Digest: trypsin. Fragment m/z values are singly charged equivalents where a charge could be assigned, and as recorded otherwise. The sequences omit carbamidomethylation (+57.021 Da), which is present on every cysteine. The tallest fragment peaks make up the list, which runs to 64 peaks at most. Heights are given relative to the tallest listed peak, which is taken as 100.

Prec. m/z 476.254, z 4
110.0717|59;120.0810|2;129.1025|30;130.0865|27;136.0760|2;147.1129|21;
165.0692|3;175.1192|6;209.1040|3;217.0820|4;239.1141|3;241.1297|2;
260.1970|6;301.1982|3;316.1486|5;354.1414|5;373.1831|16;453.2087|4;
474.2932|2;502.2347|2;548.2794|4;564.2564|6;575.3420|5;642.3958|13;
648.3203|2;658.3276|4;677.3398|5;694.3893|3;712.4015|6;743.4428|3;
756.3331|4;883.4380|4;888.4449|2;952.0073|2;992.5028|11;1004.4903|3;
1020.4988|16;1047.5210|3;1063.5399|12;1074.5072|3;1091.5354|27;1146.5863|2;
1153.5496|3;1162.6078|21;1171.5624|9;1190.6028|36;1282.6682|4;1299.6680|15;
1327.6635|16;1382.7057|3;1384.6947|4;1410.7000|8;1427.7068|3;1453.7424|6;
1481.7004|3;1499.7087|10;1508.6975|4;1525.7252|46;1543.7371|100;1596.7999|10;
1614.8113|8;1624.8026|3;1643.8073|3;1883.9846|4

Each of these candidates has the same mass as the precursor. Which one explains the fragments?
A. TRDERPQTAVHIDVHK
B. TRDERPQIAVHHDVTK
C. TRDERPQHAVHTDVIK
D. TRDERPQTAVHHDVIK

Answer: C
For the b and y ions, the match counts are 5 for A, 5 for B, 14 for C and 9 for D.

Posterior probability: 0.99
Peak assignments: b13 at 1543.7371, immonium H at 110.0717, b13-H2O at 1525.7252, b10 at 1190.6028, y1-H2O at 129.1025, y1-NH3 at 130.0865, b9 at 1091.5354, y1 at 147.1129, a10 at 1162.6078, b11 at 1327.6635, b8 at 1020.4988, b3 at 373.1831, a11 at 1299.6680, a9 at 1063.5399, a8 at 992.5028, b12-H2O at 1410.7000, y6 at 712.4015, y2 at 260.1970, int TDV at 316.1486, int HTD at 354.1414, y5 at 575.3420, b5 at 658.3276, int TD at 217.0820, int VHTD at 453.2087, b7 at 883.4380, b14+++ at 548.2794, int HT at 239.1141, y6-H2O at 694.3893, b14-H2O at 1624.8026, int HA at 209.1040, b9-NH3 at 1074.5072, y4 at 474.2932, b2-NH3 at 241.1297